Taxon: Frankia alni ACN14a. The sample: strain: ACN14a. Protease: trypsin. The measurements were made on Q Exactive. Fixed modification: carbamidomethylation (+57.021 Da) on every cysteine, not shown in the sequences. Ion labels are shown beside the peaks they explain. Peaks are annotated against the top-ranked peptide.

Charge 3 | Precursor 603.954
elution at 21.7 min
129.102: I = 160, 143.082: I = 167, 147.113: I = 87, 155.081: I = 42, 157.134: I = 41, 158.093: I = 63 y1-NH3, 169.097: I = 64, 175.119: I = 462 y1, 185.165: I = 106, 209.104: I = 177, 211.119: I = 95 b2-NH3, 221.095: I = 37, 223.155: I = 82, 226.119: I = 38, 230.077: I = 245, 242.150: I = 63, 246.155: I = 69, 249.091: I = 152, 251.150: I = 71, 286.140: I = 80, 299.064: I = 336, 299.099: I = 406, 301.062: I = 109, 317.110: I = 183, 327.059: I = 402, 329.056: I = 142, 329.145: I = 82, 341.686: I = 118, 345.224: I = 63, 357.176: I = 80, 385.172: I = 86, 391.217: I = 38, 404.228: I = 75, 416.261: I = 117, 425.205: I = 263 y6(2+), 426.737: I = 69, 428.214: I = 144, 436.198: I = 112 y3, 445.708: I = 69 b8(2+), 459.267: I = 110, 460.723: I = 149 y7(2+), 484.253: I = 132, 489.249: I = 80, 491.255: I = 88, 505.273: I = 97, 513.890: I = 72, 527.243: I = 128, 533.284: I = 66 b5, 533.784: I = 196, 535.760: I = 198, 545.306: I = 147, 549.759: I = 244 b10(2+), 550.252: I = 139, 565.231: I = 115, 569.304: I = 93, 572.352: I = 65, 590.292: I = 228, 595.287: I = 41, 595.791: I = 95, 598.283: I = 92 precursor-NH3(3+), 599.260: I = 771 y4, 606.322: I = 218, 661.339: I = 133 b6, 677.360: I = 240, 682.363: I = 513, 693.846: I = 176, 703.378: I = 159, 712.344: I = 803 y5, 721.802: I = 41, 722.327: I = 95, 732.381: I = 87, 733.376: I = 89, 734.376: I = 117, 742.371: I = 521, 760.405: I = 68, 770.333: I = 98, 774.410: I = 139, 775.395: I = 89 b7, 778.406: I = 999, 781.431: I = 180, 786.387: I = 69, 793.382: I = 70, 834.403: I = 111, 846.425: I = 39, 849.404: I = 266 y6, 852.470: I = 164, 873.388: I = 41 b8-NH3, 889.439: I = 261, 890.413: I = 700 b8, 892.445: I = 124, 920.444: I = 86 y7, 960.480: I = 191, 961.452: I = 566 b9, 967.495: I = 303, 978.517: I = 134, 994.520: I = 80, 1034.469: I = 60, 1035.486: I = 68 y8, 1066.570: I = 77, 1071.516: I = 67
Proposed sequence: ARGFTQNDAHIYCTR (confidence 0.99)
PTMs: only the fixed ones; Chemical formula: C76H116N26O24S; Cleavages seen: 9 of 14; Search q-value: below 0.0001; Protein: Threonine--tRNA ligase (thrS, Q0RTX6); Residues: 397-411; Neutral mass: 1808.840 Da; Order taken from the database: A1-T5, C13-T14
Likely interfering peptide: AAVDAVHEAAVR (2+), giving b2 143.082, b3 242.150, y3 345.224, b4 357.176, y4 416.261, b5 428.214, y5 545.306, y6 682.363, y7 781.431, b8 793.382, y8 852.470, y9 967.495, y10 1066.570